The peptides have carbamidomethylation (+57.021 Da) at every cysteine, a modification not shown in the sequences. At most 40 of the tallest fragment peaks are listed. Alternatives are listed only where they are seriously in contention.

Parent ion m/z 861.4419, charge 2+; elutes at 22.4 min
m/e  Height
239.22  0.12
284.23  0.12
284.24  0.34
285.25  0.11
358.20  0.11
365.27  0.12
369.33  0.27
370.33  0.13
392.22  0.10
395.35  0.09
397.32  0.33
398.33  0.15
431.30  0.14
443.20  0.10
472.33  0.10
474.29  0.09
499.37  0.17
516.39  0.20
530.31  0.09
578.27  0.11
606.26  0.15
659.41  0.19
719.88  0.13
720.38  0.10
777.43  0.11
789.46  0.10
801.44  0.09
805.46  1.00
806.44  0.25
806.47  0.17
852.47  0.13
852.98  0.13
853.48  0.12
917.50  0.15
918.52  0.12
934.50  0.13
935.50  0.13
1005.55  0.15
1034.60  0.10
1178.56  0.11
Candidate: LGLIFDEEPAEHVGPV
Probability correct: 85%
Calculated mass: 1720.8672 Da
Precursor error: +1.2 ppm
Matched intensity: 49%
Cleavages seen: 6 of 15
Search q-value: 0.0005
From protein: Protein YRO2 (YRO2, P38079)
Species: Saccharomyces cerevisiae
Neutral mass: 1720.869 Da
Marked peaks: y8 805.46 | y9 934.50 | y11 1178.56 | y13(2+) 719.88 | b3 284.24 | b4 397.32 | b6 659.41 | b8 917.50 | a4 369.33 | a5 516.39 | precursor-H2O(2+) 852.47 | y8+i 806.44

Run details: The sample derives from Saccharomyces cerevisiae. Sample details: strain: BY4741; material: isolated vacuoles; genotype: vps35 deletion; time: stationary phase. Protease: trypsin. The fragment scans are low resolution (about ±0.5 m/z).